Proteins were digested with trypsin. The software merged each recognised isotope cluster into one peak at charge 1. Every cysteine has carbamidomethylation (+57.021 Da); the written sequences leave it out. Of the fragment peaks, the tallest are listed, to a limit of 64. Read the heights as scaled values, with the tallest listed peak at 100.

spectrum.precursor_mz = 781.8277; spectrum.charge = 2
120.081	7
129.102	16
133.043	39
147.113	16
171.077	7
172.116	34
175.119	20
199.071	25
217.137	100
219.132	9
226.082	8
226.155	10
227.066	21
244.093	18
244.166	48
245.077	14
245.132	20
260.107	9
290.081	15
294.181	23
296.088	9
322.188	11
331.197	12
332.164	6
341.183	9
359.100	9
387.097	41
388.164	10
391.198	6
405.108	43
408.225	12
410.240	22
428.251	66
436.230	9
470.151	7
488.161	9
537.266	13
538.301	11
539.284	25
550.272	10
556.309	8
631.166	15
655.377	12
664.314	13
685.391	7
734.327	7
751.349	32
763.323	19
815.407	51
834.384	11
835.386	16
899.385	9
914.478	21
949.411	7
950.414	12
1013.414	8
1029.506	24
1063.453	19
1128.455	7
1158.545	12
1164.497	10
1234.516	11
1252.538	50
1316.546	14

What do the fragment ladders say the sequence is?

With m/z 781.8277 and charge 2+, the precursor has a neutral mass of 1561.641 Da.

y fragments, read from the C-terminus, starting with one water and one proton (19.018):
y1 147.113: +128.095 = K
y2 244.166: +97.053 = P
y3 331.197: +87.031 = S
y4 428.251: +97.054 = P
y5 556.309: +128.058 = Q
y6 655.377: +99.068 = V
y7 815.407: +160.030 = C(+57.02)
y8 914.478: +99.071 = V
y9 1029.506: +115.028 = D
y10 1158.545: +129.039 = E
MH+ minus the last y ion: 404.10 = a stretch that the mass alone does not identify

Take a proton (1.007) as the start and read the b series from the N-terminus:
b2 245.077: +244.070 = possibly D + E, or M(+15.99) + P (order not shown)
b3 405.108: +160.031 = C(+57.02)

Together the steps give <gap 244.070>CEDVCVQPSPK, with each open stretch written as its mass.

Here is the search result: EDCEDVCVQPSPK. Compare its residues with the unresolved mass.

ED accounts for the 244.070 gap (calc. 244.070).
The peptide's calculated mass is 1561.639 Da.

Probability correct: 0.99
Annotated peaks: y1-H2O 129.10, immonium C(cam) 133.04, y1 147.11, y2-H2O 226.16, b2-H2O 227.07, y2 244.17, b2 245.08, y3 331.20, b3-H2O 387.10, int(CVQ) 388.16, b3 405.11, y4-H2O 410.24, y4 428.25, y5-H2O 538.30, y5-NH3 539.28, y5 556.31, b5-H2O 631.17, y6 655.38, y7 815.41, y8 914.48, y9 1029.51, y10 1158.55